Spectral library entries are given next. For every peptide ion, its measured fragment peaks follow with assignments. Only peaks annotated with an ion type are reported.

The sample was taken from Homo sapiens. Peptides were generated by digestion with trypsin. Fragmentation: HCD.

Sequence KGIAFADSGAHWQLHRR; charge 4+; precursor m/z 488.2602
110.07 5 imm. H
120.08 23 imm. F
143.12 23 int GI-CO
157.13 4 int IA-CO
169.10 3 b2-NH3
171.11 9 int GI
175.12 8 y1
185.13 4 int IA
186.12 3 b2
187.07 3 int AD
191.12 12 int AF-CO
219.11 7 int AF
242.15 9 int QL
299.21 6 b3
344.86 14 y7 3+
353.22 4 b4-NH3
368.54 6 y8 3+
370.24 20 b4
387.54 10 y9 3+
416.55 100 y10 3+
448.25 19 y6 2+
454.90 14 y11 3+
478.58 10 y12 3+
483.76 21 precursor-H2O 4+
484.01 68 precursor-NH3 4+
484.26 81 precursor-NH3 4+ isotope
500.29 5 b5-NH3
516.78 28 y7 2+
517.31 32 b5
527.60 11 y13 3+
551.28 8 y14 3+
551.61 10 y14 3+ isotope
552.30 11 y8 2+
580.81 38 y9 2+
588.35 11 b6
607.98 6 y16 3+
615.82 4 y10-NH3 2+
624.33 51 y10 2+
672.84 5 y11-H2O 2+
681.84 68 y11 2+
686.35 5 b7-NH3
703.38 37 b7
708.36 5 y12-H2O 2+
717.36 53 y12 2+
790.90 25 y13 2+
826.41 36 y14 2+
847.43 6 b9
918.47 5 b10
Probability: 0.99